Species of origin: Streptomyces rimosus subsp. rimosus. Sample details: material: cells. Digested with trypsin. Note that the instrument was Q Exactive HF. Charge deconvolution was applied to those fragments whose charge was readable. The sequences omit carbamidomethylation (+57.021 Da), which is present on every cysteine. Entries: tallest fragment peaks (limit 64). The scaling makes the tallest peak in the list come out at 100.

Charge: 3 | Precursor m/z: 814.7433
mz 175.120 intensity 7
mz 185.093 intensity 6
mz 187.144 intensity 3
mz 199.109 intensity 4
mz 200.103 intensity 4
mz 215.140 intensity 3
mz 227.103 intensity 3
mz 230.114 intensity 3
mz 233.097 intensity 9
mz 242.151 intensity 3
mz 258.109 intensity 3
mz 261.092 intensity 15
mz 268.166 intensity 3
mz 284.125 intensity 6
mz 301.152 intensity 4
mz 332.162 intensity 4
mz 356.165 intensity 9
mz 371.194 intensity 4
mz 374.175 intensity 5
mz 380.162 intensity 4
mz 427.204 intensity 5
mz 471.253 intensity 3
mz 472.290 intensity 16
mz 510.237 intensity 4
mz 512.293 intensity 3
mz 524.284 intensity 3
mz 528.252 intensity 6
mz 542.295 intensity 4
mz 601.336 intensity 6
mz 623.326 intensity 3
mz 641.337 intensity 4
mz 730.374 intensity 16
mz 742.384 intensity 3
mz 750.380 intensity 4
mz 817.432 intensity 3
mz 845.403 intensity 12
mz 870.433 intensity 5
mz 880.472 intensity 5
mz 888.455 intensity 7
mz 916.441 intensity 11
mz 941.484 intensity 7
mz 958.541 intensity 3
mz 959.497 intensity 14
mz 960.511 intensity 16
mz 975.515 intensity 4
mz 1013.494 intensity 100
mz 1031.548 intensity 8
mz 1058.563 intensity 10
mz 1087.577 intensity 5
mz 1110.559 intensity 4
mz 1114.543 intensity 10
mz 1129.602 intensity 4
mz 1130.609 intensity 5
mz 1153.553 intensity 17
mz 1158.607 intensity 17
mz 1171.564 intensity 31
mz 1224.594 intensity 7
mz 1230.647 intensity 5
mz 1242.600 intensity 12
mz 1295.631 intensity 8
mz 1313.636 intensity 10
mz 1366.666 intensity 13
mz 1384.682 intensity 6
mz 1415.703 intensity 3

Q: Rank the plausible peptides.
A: EMLATLTGAAVAAAGTPADEEPISR
Probability: 0.99

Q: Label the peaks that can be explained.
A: {"175.120": "y1", "187.144": "internal TL-CO", "199.109": "internal TP", "200.103": "internal GAA", "215.140": "internal TL", "227.103": "internal EP", "230.114": "internal TGA", "233.097": "a2", "242.151": "internal AAV", "261.092": "b2", "284.125": "internal PAD", "301.152": "internal TGAA", "356.165": "b3-H2O", "374.175": "b3", "427.204": "b4-H2O", "472.290": "y4", "528.252": "b5-H2O", "601.336": "y5", "641.337": "b6-H2O", "730.374": "y6", "742.384": "y15^2", "845.403": "y7", "888.455": "b9", "916.441": "y8", "941.484": "b10-H2O", "959.497": "b10", "1013.494": "y9", "1058.563": "b11", "1114.543": "y10", "1129.602": "b12", "1130.609": "b12+i", "1153.553": "y11-H2O", "1171.564": "y11", "1224.594": "y12-H2O", "1242.600": "y12", "1295.631": "y13-H2O", "1313.636": "y13", "1366.666": "y14-H2O", "1384.682": "y14"}